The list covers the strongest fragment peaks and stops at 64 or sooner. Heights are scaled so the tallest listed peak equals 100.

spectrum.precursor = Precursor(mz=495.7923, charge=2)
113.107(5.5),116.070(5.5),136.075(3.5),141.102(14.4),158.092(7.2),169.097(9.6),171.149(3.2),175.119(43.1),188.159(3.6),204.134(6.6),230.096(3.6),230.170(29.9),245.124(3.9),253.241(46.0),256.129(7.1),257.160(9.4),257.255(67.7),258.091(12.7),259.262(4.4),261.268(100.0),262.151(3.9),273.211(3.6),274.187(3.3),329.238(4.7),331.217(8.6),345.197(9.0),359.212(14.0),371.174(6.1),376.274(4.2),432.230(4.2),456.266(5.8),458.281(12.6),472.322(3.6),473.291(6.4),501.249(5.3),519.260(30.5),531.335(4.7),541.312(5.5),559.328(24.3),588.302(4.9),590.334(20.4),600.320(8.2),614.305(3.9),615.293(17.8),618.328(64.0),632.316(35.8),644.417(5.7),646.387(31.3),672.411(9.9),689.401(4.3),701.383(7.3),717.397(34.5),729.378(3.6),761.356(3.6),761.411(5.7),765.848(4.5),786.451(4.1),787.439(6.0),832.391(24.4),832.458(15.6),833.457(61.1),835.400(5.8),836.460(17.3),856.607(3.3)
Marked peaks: y1 +R 175.119; y2 +V 274.187; y4 +VV 472.322; y6 +SS 646.387; b1 +(tmt)-D 345.197; b2 +S 432.230; b3 +S 519.260; b4 +V 618.328; b5 +V 717.397; y1-NH3 158.092; y2-NH3 257.160; b3-H2O 501.249; b4-H2O 600.320; a4 590.334; a5 689.401; intact tag 230.170
Possible identities:
1. (tmt)-DSSVVVR | 0.98
Explained intensity: 32% | Species: Mytilus galloprovincialis

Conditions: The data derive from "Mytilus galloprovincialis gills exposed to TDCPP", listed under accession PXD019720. This sample is of Mytilus galloprovincialis origin. Experimental condition: run type: fraction series; material: gills; mixed conditions: control, solvent control (acetone) and TDCPP 10 µg/L at 7 and 28 days; extract: high pH reversed-phase peptide fraction; fraction: fraction 2. Cleaved with trypsin. Acquisition instrument: LTQ Orbitrap Elite.